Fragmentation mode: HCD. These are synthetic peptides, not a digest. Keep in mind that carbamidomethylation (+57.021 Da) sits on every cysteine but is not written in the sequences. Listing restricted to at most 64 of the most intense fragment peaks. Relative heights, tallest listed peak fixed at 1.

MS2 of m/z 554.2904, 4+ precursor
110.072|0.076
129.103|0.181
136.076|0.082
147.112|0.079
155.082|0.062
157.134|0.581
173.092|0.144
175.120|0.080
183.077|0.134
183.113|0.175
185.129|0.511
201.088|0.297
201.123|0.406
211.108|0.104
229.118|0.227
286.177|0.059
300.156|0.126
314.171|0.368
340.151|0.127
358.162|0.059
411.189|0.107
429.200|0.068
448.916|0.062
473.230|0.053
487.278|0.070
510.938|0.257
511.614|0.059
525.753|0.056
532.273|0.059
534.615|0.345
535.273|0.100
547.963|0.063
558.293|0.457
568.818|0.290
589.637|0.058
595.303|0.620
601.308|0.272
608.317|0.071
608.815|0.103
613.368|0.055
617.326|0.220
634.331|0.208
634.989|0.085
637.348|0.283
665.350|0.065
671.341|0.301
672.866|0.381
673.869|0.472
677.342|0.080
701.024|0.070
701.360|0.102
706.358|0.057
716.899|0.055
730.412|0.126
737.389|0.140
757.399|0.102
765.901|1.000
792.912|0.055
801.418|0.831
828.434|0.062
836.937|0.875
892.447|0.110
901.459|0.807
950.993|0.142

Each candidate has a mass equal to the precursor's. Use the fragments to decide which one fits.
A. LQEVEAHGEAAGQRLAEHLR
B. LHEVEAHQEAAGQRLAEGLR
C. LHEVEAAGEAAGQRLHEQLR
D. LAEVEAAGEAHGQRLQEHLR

Candidate D. Looking at matched b and y ions, we get 2 for A, 2 for B, 3 for C and 20 for D.

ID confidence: 0.99
What each peak is: 110.07 (imm H) | 157.13 (a2) | 173.09 (int(AE-CO)) | 175.12 (y1) | 183.08 (int(AE-H2O)) | 185.13 (b2) | 201.09 (int(AE)) | 201.12 (int(EV-CO)) | 211.11 (int(EV-H2O)) | 229.12 (int(EV)) | 286.18 (a3) | 300.16 (int(AEV)) | 314.17 (b3) | 340.15 (int(EVE-H2O)) | 358.16 (int(EVE)) | 429.20 (int(AEVE)) | 448.92 (y11(3+)) | 510.94 (y13(3+)) | 534.62 (y14(3+)) | 558.29 (y15(3+)) | 568.82 (y9(2+)) | 601.31 (y16(3+)) | 634.33 (y17(3+)) | 637.35 (y10(2+)) | 672.87 (y11(2+)) | 677.34 (y18(3+)) | 701.02 (y19(3+)) | 701.36 (y19(3+) iso1) | 737.39 (y12(2+)) | 765.90 (y13(2+)) | 792.91 (y14-NH3(2+)) | 801.42 (y14(2+)) | 836.94 (y15(2+)) | 892.45 (y16-H2O(2+)) | 901.46 (y16(2+)) | 950.99 (y17(2+))